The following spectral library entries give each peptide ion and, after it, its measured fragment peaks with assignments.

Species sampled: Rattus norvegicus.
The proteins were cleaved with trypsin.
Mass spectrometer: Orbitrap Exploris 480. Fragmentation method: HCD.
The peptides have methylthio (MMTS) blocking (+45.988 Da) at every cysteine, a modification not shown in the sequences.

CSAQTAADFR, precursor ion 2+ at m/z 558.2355
113.948 1.2
122.009 13.3 "a1"
131.082 5.7 "internal SA-CO"
136.076 2.2
139.974 1.4
143.118 3.9
150.005 1.4
155.081 2.9
158.093 1.4 "y1-NH3"
159.077 5.1 "internal SA"
161.038 3.5
164.020 4.0
166.049 1.7
171.022 2.1
171.113 1.6
172.108 1.6 "internal AQ-CO"
175.119 8.0 "y1"
183.077 13.2
183.114 2.2
185.091 1.9
189.033 1.8
192.104 1.3
197.129 2.4
200.103 30.9 "internal AQ"
200.138 7.5
209.041 23.6 "a2"
212.104 2.8 "internal QT-H2O"
213.086 3.1
219.025 28.8 "b2-H2O"
223.961 1.5
228.136 3.5
230.114 4.1 "internal QT"
237.036 26.2 "b2"
244.165 2.7
245.042 2.3
258.109 1.4 "internal AAD"
261.458 1.3
266.114 1.7
283.139 2.5 "internal AQT-H2O"
284.125 3.2
287.136 4.0 "internal SAQ"
290.063 26.4 "b3-H2O"
291.165 1.5
301.150 2.2 "internal AQT"
305.161 2.7 "y2-NH3"
308.074 4.6 "b3"
322.187 80.4 "y2"
325.100 12.1
331.198 2.2
386.686 1.9
387.184 4.2
391.112 1.7
395.695 15.3 "y7-H2O(2+)"
404.706 1.5 "y7(2+)"
420.190 1.7 "y3-NH3"
422.705 3.7
431.214 5.3 "y8-H2O(2+)"
436.134 4.8 "b4"
437.215 13.0 "y3"
469.209 3.2
474.731 2.1 "y9-H2O(2+)"
487.287 7.6
502.146 2.2
508.251 24.0 "y4"
512.254 1.5
519.162 2.8 "b5-H2O"
537.180 2.6 "b5"
579.288 45.2 "y5"
588.338 5.3
590.213 1.8 "b6-H2O"
614.510 1.4
636.307 1.6
662.336 2.8
680.336 100.0 "y6"
687.404 2.2
690.326 1.6
772.403 2.1
773.375 4.1
774.390 2.3
790.383 7.7 "y7-H2O"
791.370 23.8 "y7-NH3"
802.426 7.6
808.393 30.6 "y7"
808.572 1.9
844.398 3.3
845.390 1.5
861.422 2.8 "y8-H2O"
862.409 3.6 "y8-NH3"
875.446 2.0
879.428 20.6 "y8"
879.625 1.8
881.414 1.4
887.446 7.8
915.510 11.8
948.434 2.0
949.455 2.6
966.470 4.9 "y9"
1010.519 1.6
How sure: 99%

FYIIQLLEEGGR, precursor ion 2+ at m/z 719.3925
110.071 6.8
120.081 43.8 "immonium F"
129.103 8.2
130.065 6.6
136.076 28.9 "immonium Y"
147.113 9.4
158.093 5.2 "y1-NH3"
159.092 59.7
173.129 4.4
175.119 17.0 "y1"
183.150 5.0
185.129 5.2
185.165 5.6
186.088 5.1
187.087 8.6
189.087 7.3
199.071 10.1
199.181 92.5
200.141 7.6
201.124 6.5
211.145 5.4
217.081 11.5
217.134 27.2
227.176 96.2
228.135 21.2
242.150 9.3
245.129 27.2
249.160 4.8
255.150 7.5
258.145 9.1
272.176 23.8
274.187 5.6
276.158 8.8
277.155 6.1
283.144 72.2 "a2"
289.164 10.1 "y3"
296.197 4.8
299.171 14.7
300.171 20.2
311.139 100.0 "b2"
312.149 18.3
330.166 7.5
340.259 6.8
341.217 6.3
355.235 8.3 "internal IIQ"
376.169 7.2
412.255 8.9
418.204 13.5 "y4"
424.223 39.2 "b3"
442.231 6.6 "y8-H2O(2+)"
470.242 9.7
488.254 6.2
489.261 7.2
498.234 17.7
516.248 5.5
540.183 5.0
547.246 23.9 "y5"
552.282 4.5
614.341 37.8
660.332 46.4 "y6"
665.365 5.9 "b5"
677.234 11.1
714.791 5.0
715.292 5.3
754.324 4.7
756.379 4.6
762.813 15.6
763.323 69.2
763.814 29.2
765.340 5.3
773.416 53.5 "y7"
778.447 5.0 "b6"
790.315 6.7
819.852 9.2
820.371 6.2
883.467 9.0 "y8-H2O"
884.450 15.0 "y8-NH3"
901.474 86.9 "y8"
912.334 57.6
983.370 45.4
1008.542 4.8
1014.558 88.1 "y9"
1020.419 9.8
1021.410 10.7
1080.385 6.1
1097.415 81.1
1127.644 43.0 "y10"
1137.585 7.8
1149.452 8.0
1150.455 11.7
1193.473 8.3
1210.498 55.4
1221.481 5.6
1250.487 5.2
1280.492 12.2
1281.499 20.2
1283.521 4.6
1323.591 6.8
1427.569 5.0
1428.557 9.1
How sure: 99%

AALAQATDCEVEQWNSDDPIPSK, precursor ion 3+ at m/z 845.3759
110.071 8.0
120.081 11.2
129.102 9.1 "y1-H2O"
130.087 5.1 "y1-NH3"
136.076 15.4
147.113 14.6 "y1"
159.092 16.1 "immonium W"
173.092 5.9
175.120 4.1
183.076 3.1
183.149 5.5
197.129 2.9
200.140 3.5
201.087 22.6
201.124 4.3
211.145 4.6
215.140 3.6
228.135 3.5
229.118 17.0
234.145 6.1 "y2"
243.135 4.5
248.162 2.6
254.152 6.6
256.165 7.3 "b3"
258.109 2.9
282.144 11.0
299.138 6.5
300.156 15.5
310.176 5.3
313.187 4.0 "y3-H2O"
327.132 9.8
327.203 5.2 "b4"
331.198 49.5 "y3"
342.203 4.4
398.170 10.9
401.203 3.6
411.184 10.1
413.240 4.1
429.198 29.6
443.211 6.0
497.262 3.1
514.290 7.8
517.243 3.3
524.275 3.1
526.297 3.8 "b6"
539.252 3.3
541.334 13.1 "y5"
542.271 7.6
543.284 3.1
572.328 5.9
572.829 11.6
574.311 14.1
630.854 7.1
646.362 4.4
656.362 3.0 "y6"
695.374 4.3
699.380 4.6
725.366 4.0
742.380 2.6 "b8"
744.908 6.9
771.394 3.4 "y7"
827.377 3.6
835.938 10.8
836.442 16.9
837.420 3.6
838.453 5.3
858.427 7.5 "y8"
872.864 2.9
873.379 3.5
922.400 3.9
937.480 8.4
971.944 3.0
972.463 17.4 "y9"
973.478 7.2
977.470 3.0
1000.476 3.9
1001.509 7.1
1020.414 8.8 "b10"
1021.438 3.3
1041.437 3.3
1043.477 2.9
1050.569 3.0
1080.642 4.0
1119.498 3.6
1129.606 3.5
1141.521 2.7 "y10-NH3"
1143.651 8.4
1144.649 13.0
1147.615 100.0
1154.522 3.2
1158.548 9.9 "y10"
1260.698 14.3
1266.647 3.6
1269.590 3.5 "y11-NH3"
1286.603 2.7 "y11"
1362.711 4.4
1379.714 4.5
1380.687 2.8
1389.742 12.6
1488.813 3.2
How sure: 99%

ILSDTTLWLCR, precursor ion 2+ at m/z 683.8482
110.072 4.4
120.081 10.5
129.103 3.2
130.066 5.9
132.081 3.3
136.076 7.5
143.118 3.4
147.113 5.0
157.133 2.1
159.092 35.3 "immonium W"
169.134 2.0
170.060 3.6
171.113 1.9
173.129 2.2
175.119 5.5 "y1"
183.113 2.8
187.088 3.3
187.108 2.0
187.144 2.7
199.180 54.1 "a2"
200.139 20.6
201.124 3.7
211.109 2.3
215.140 3.7
227.176 20.4 "b2"
228.135 12.3
229.118 2.2
243.134 2.1
247.108 3.5
258.124 2.9
260.139 3.9
260.199 3.4
263.139 3.9
265.119 8.0
288.135 3.3
300.155 5.3
302.150 2.3
304.113 2.0 "internal SDT"
311.172 4.6
314.208 2.9 "b3"
324.115 4.9 "y2"
329.181 4.4
330.132 2.8
331.234 5.9
371.191 5.3
387.154 2.2
400.220 9.0
408.736 2.1
437.200 7.0 "y3"
460.275 6.1
484.273 2.0
495.221 2.1
500.233 2.3
519.295 6.8
551.247 2.4
557.272 2.3
559.244 2.2
559.344 12.7
561.761 2.1 "y9-H2O(2+)"
623.279 14.5 "y4"
630.383 25.5
638.274 8.7
688.272 4.6
736.366 7.9 "y5"
751.358 8.2
760.414 1.8
787.335 6.4
788.351 2.6
790.301 2.0
805.345 4.6
816.462 35.5
837.412 9.7 "y6"
842.371 2.3
846.448 2.7
847.452 3.5
852.404 20.3
889.460 1.9
915.532 5.0
916.364 5.1
934.399 3.6
938.460 13.6 "y7"
940.509 3.6
1038.489 20.1
1045.426 10.7
1047.448 1.9
1053.485 12.7 "y8"
1063.437 7.5
1106.490 1.9
1116.462 13.3
1121.513 1.9
1122.504 5.0 "y9-H2O"
1123.531 4.1
1134.476 16.5
1139.532 19.8
1140.520 100.0 "y9"
1150.518 2.5
1215.524 5.2
1216.547 2.5
1233.551 5.4
1253.607 13.7 "y10"
How sure: 99%